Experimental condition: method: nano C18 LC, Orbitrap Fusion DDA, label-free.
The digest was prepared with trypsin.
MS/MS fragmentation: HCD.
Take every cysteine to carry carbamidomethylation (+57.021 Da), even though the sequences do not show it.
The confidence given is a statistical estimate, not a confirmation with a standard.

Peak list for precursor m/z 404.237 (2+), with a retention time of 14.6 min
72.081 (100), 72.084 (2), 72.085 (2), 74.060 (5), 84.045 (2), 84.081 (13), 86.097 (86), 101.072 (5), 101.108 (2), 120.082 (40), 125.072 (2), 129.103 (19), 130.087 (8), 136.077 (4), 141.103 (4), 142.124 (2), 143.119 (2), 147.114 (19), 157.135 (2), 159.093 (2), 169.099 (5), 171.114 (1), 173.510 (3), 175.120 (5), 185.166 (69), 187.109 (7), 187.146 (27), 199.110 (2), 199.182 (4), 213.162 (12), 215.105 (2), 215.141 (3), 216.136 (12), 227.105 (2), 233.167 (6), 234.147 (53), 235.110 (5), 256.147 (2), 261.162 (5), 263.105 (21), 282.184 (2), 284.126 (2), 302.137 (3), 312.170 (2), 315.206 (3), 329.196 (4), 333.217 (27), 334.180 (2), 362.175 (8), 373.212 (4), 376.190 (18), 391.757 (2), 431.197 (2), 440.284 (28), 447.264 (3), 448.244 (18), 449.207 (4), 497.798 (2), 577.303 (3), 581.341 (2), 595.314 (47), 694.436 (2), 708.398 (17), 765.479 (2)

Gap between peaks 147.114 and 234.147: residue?
The separation is 87.033, consistent with serine (S) at residue mass 87.032.

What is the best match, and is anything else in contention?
{"VLFDVSK": "99%"}

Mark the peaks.
imm V at 72.081, imm K-NH3 at 84.081, imm L/I at 86.097, imm K at 101.108, imm F at 120.082, y1-H2O at 129.103, y1-NH3 at 130.087, y1 at 147.114, internal VS-H2O at 169.099, a2 at 185.166, internal VS at 187.109, b2 at 213.162, internal DV at 215.105, y2-H2O at 216.136, internal LF-CO at 233.167, y2 at 234.147, internal FD-CO at 235.110, internal LF at 261.162, internal FD at 263.105, internal DVS-H2O at 284.126, internal DVS at 302.137, y3-H2O at 315.206, y3 at 333.217, internal FDV at 362.175, internal LFD at 376.190, y4 at 448.244, internal FDVS at 449.207, y5-H2O at 577.303, y5 at 595.314, y6 at 708.398

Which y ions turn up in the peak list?
y1, y2, y3, y4, y5 and y6.

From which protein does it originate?
ATP synthase subunit 4, mitochondrial (ATP4, P05626), residues 157 to 163.